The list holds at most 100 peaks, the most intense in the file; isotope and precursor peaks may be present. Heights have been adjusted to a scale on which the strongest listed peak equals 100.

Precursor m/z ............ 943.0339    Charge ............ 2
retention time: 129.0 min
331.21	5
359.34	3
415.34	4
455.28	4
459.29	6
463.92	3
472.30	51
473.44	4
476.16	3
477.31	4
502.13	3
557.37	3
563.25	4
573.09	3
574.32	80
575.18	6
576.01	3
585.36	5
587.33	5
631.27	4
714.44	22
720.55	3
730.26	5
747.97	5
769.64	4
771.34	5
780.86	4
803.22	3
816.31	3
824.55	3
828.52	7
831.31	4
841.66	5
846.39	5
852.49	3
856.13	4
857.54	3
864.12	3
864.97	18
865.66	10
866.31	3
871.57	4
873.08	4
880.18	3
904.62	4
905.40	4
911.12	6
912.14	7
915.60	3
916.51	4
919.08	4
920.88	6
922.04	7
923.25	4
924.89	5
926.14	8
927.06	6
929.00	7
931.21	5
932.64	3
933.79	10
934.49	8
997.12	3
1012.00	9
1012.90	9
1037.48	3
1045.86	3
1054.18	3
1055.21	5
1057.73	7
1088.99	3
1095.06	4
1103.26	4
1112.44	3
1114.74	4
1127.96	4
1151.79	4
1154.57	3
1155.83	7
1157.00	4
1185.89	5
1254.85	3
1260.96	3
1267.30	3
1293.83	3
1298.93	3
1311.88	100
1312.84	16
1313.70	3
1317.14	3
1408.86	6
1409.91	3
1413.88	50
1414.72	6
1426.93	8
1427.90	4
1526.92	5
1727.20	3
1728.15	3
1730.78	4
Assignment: (tmt)-TQN(deam)GVTIIGAIDLPSR 0.99
Modifications: a TMT 6/10/11-plex tag on the N-terminus and deamidation on N3 | Calculated monoisotopic mass: 1884.0519 Da | Precursor error: +0.7 ppm | Matched intensity: 54% | Bonds covered: 10 of 15 | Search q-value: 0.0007 | Protein: NAD(P) transhydrogenase, mitochondrial (PAPYR_8461, B0F474) | Protein's organism: Paratrimastix pyriformis | Precursor neutral mass: 1884.053 Da | Order not shown by the fragments: T1-Q2, T6-I8, P14-R16
Annotation:
1311.88: y(13)
574.32: b(3)
472.30: y(4)
1413.88: b(12)
1312.84: y(13) isotope
933.79: precursor-H2O++
1426.93: y(14)
1155.83: y(11)
1057.73: b(8)
828.52: y(8)
1408.86: y(14)-H2O
575.18: b(3) isotope
1414.72: b(12) isotope
459.29: b(2)
587.33: y(5)
1185.89: b(10)
1526.92: b(13)
473.44: y(4) isotope
1114.74: b(9)
1157.00: y(11) isotope
1427.90: y(14) isotope
359.34: y(3)
557.37: b(3)-NH3
1298.93: b(11)
1254.85: y(12)
1293.83: y(13)-H2O

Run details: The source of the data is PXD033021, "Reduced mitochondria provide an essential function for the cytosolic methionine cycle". The biological material was derived from Paratrimastix pyriformis. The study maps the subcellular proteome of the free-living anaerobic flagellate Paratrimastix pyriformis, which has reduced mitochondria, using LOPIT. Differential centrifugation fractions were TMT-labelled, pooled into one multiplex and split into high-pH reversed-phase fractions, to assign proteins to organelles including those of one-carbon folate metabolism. Conditions of this sample: material: cells; tmt channels: differential centrifugation subcellular fractions (LOPIT). The protease here was trypsin. Fragmentation was carried out by CID, with Orbitrap Fusion as the instrument. Low-resolution MS/MS; allow 0.5 m/z on fragment masses.